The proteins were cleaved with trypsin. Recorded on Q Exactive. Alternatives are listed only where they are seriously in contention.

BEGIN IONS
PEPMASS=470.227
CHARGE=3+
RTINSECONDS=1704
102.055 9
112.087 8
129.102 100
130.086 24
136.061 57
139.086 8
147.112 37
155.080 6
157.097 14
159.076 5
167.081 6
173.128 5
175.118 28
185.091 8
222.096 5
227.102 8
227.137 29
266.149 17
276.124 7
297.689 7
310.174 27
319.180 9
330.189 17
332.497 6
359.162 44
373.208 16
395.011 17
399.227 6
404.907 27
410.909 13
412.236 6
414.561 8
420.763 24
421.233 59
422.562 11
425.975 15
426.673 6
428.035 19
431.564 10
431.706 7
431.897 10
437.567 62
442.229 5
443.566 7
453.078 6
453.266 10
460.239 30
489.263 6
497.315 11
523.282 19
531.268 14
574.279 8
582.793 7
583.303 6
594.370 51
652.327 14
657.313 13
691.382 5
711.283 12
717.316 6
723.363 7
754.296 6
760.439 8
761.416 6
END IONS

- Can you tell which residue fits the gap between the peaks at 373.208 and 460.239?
  The match is serine (S): gap 87.031, residue mass 87.032.

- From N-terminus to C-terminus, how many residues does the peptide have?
  12 residues long.

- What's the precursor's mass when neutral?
  That works out to 1407.659 Da: (m/z − 1.00728) × 3.

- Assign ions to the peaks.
  147.11,y1 +K
373.21,y3 +PE
460.24,y4 +S
330.19,y6^2 +AK
523.28,y9^2 +KEE
414.56,y11^3 +PV
129.10,y1-H2O
130.09,y1-NH3
442.23,y4-H2O
167.08,b2-H3PO4
266.15,b3-H3PO4
652.33,b6-H3PO4
723.36,b7-H3PO4
582.79,b11-H3PO4^2
437.57,precursor-H3PO4^3
583.30,internal-PVKEE
102.06,E immonium

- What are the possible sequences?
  {"S(ph)PVKEEAKSPEK": "99%"}